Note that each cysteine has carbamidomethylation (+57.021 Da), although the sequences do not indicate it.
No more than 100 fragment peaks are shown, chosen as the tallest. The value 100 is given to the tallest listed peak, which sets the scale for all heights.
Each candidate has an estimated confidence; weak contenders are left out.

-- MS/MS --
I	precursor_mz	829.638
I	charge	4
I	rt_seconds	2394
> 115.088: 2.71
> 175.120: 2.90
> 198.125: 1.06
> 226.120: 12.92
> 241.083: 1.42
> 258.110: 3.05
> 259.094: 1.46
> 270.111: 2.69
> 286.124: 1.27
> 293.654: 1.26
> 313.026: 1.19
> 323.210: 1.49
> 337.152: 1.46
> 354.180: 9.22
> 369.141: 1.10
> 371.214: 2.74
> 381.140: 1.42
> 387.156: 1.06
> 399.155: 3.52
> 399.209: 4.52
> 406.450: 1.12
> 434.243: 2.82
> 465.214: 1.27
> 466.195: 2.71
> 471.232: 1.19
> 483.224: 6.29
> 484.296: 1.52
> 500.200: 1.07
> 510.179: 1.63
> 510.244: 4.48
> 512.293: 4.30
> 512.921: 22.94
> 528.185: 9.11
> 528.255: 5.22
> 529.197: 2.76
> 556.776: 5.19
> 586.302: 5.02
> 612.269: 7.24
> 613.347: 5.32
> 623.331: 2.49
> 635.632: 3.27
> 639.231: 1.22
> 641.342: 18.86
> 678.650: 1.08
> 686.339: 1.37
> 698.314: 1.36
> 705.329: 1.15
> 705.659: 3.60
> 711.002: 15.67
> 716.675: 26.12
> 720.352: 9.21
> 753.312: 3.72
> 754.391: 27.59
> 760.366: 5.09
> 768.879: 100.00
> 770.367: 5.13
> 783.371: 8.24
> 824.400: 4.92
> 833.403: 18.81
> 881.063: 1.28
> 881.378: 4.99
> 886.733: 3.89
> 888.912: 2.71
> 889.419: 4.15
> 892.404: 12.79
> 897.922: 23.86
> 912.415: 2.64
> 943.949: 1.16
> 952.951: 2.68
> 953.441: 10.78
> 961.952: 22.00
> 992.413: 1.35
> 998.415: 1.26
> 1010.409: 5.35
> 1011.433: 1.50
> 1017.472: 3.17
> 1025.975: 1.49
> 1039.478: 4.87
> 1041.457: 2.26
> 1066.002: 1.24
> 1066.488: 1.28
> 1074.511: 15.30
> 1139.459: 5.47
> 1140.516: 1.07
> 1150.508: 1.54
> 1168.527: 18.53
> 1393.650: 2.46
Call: IGPMLEPGDEEPQQEEPPTESRDPAPGQER
Estimated confidence: 99%
Elemental formula: C138H215N39O54S
Calculated monoisotopic mass: 3314.4997 Da
Explained intensity: 78%
Bonds covered: 15 of 29
Organism: Homo sapiens
Observed mass: 3314.523 Da
Labelled peaks: 175.120 y1 | 586.302 y5 | 293.654 y5^2 | 754.391 y7 | 556.776 y10^2 | 720.352 y13^2 | 768.879 y14^2 | 512.921 y14^3 | 833.403 y15^2 | 897.922 y16^2 | 961.952 y17^2 | 1025.975 y18^2 | 1074.511 y19^2 | 716.675 y19^3 | 892.404 y24^3 | 399.209 b4 | 512.293 b5 | 641.342 b6 | 1039.478 b10 | 1168.527 b11 | 1393.650 b13 | 471.232 y4-18 | 760.366 y14-17^2 | 824.400 y15-18^2 | 888.912 y16-18^2 | 952.951 y17-18^2 | 953.441 y17-17^2 | 1017.472 y18-17^2 | 1066.002 y19-17^2 | 623.331 b6-18 | 1150.508 b11-18 | 371.214 a4 | 484.296 a5 | 198.125 int(PQ-28) | 226.120 int(PQ) | 241.083 int(EE-18) | 258.110 int(QE) | 259.094 int(EE) | 270.111 int(PGD) | 286.124 int(GPM) | 354.180 int(PQQ) | 369.141 int(QEE-18) | 387.156 int(QEE) | 399.155 int(EPGD) | 483.224 int(EPQQ) | 612.269 int(PQQEE) | 889.419 y16-18^2 iso1

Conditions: The origin of the sample is Homo sapiens. The technique used to fragment the peptides was HCD.